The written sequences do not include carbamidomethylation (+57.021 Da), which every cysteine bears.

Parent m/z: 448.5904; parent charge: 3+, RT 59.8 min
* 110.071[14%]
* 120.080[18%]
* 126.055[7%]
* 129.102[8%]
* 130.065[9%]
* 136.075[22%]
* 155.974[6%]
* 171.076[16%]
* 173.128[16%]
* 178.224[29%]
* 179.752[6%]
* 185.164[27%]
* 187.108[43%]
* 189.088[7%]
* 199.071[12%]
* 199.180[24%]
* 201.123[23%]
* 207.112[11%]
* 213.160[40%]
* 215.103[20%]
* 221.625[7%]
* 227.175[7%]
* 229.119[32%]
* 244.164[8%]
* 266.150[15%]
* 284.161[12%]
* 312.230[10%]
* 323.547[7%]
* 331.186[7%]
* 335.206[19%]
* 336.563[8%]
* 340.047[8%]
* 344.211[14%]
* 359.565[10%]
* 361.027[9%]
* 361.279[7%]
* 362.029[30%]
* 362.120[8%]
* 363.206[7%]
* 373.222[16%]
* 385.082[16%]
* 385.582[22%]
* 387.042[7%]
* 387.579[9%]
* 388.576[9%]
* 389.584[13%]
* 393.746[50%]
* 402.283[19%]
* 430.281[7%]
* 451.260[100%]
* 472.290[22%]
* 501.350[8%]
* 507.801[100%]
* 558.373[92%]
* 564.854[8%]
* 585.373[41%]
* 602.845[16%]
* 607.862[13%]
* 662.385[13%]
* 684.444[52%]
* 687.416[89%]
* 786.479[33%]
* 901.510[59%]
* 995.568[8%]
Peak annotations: y1-H2O = 129.102, internal SI-CO = 173.128, internal DV-CO = 187.108, a2 = 189.088, b2-H2O = 199.071, internal II-CO = 199.180, internal SI = 201.123, internal DV = 215.103, internal II = 227.175, internal ID = 229.119, y6-H2O++ = 335.206, y6++ = 344.211, y7++ = 393.746, y3 = 402.283, y8++ = 451.260, y4 = 501.350, y9++ = 507.801, y5 = 558.373, y11++ = 607.862, y6 = 687.416, y7 = 786.479, y8 = 901.510
Possible sequences: {"ESIIDVEGVVRK": 0.99}
PTMs: none | Error: +2.8 ppm | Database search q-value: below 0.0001 | Protein match: Aspartate--tRNA ligase, cytoplasmic (Dars1, Q922B2) | Residues: 111-122

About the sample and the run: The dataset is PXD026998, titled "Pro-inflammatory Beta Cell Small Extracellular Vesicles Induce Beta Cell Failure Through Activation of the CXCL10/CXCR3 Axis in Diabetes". Taxonomy: Mus musculus. Experimental condition: strain: MIN6; material: small extracellular vesicles from beta cells; treatment: pro-inflammatory cytokines. Protease for the digest: trypsin. The peptide ions were fragmented by HCD; the mass spectrometer was Orbitrap Fusion Lumos.